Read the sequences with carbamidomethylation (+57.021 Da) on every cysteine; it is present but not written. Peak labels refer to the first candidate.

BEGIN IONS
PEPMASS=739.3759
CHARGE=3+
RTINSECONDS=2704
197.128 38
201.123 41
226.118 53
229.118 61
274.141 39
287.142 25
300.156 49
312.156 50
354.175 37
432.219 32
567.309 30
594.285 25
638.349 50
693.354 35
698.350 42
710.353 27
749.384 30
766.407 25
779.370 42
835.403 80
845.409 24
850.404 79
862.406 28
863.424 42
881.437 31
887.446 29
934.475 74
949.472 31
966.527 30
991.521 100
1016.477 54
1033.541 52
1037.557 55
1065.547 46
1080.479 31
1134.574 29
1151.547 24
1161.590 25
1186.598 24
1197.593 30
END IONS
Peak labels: 354.18 is int(PQQ) | 432.22 is b8-H2O²⁺ | 567.31 is y5 | 594.29 is b5 | 638.35 is y6 | 693.35 is b6 | 749.38 is y7-NH3 | 766.41 is y7 | 845.41 is b16-NH3²⁺ | 863.42 is b8-H2O | 881.44 is b8 | 991.52 is y9 | 1037.56 is a10 | 1065.55 is b10 | 1151.55 is y10
Plausible peptides: {"GHRGWVTSLACPQQAGSYIK": "very likely"}
Modified residues: only the fixed ones
Elemental formula: C97H150N30O28S
Mass error: +4.6 ppm
Intensity explained: 36%
Backbone bonds with an ion: 8 of 19
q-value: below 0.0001
Stretches of unproven order: G1-W5, T7-S8, L9-A10, P12-Q13, G16-K20

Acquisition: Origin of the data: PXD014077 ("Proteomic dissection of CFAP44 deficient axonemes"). The analysed material came from Leishmania mexicana MHOM/GT/2001/U1103. Recorded for this sample: strain: MHOM/GT/2001/U1103 Cas9 T7; material: flagellar skeletons (axonemes) of promastigotes; genotype: parental (Cas9 T7); extract: detergent- and salt-insoluble flagellar skeleton fraction. Digestion protease: trypsin. Instrument: Q Exactive, HCD.